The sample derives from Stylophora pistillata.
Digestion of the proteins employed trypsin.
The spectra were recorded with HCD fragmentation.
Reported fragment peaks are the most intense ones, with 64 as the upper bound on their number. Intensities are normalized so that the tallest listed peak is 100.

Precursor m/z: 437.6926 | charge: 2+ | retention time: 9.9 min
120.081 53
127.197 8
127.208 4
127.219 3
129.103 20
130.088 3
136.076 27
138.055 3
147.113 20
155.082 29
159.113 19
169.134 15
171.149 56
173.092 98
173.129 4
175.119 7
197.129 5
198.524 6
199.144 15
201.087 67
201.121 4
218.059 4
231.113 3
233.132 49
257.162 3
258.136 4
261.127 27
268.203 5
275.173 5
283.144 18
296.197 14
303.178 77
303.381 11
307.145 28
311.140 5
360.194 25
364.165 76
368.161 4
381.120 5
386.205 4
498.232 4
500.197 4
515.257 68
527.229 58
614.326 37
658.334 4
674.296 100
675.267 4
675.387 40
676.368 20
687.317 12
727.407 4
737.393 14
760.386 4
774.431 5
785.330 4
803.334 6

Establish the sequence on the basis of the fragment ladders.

The uncharged mass of the precursor at m/z 437.6926 (2+) is 873.371 Da.

y series, read from the C-terminus, starting from water plus a proton (19.018):
y1 147.113: +128.095 = K
y2 307.145: +160.032 = C(+57.02)
y3 364.165: +57.020 = G
y4 527.229: +163.064 = Y
y5 674.296: +147.067 = F
y6 803.334: +129.038 = E
From: last y ion; to: whole peptide (MH+); difference: 71.04 = A

The peptide that matches is AEFYGC[Carbamidomethyl]K, with a calculated mass of 873.369 Da.

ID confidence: 99%
Peak identities: y1 at 147.113 | y2 at 307.145 | y3 at 364.165 | y4 at 527.229 | y5 at 674.296 | y6 at 803.334 | b2 at 201.087 | y1-H2O at 129.103 | y1-NH3 at 130.088 | y6-H2O at 785.330 | a2 at 173.092 | internal-GC[Carbamidomethyl] at 218.059 | internal-FY-CO at 283.144 | internal-FY at 311.140 | internal-FYG at 368.161 | immonium F at 120.081 | immonium Y at 136.076
Another precursor seems to contribute: M[Oxidation]IVPDQR/2 at m/z 437.73, with y1 at 175.119 | b2 at 261.127 | y2 at 303.178 | b3 at 360.194 | y4 at 515.257 | y5 at 614.326 | y6 at 727.407